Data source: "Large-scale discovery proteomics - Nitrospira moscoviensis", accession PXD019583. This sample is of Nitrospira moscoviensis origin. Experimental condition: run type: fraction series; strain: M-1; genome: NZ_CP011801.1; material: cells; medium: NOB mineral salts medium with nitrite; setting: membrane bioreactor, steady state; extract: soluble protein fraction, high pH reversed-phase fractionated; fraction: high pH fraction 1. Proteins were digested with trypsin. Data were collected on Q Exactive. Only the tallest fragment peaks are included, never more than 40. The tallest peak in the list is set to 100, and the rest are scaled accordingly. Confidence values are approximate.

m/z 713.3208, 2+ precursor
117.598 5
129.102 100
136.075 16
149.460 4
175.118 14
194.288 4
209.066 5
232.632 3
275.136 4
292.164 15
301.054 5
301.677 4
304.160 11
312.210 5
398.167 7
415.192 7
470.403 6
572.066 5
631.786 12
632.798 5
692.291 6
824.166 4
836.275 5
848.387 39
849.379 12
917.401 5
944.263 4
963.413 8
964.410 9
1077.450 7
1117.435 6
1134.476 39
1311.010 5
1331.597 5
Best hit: YKGNN[+0.9840]GVMQEER - confident, 98%
Mods: deamidation on N5
Calculated mass: 1424.6354 Da
Matched intensity: 48%
Bond coverage: 8 of 11
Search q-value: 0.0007
Source protein: Uncharacterized protein (NITMOv2_1100, A0A0K2G985)
Protein positions: 8-19
Taxon: Nitrospira moscoviensis
Assignments: 136.075 = imm. Y; 175.118 = y1; 275.136 = b2-17; 292.164 = b2; 304.160 = y2; 415.192 = y3-18; 631.786 = y11^2; 692.291 = y5; 848.387 = y7; 963.413 = y8; 964.410 = y8 M+1; 1077.450 = y9; 1134.476 = y10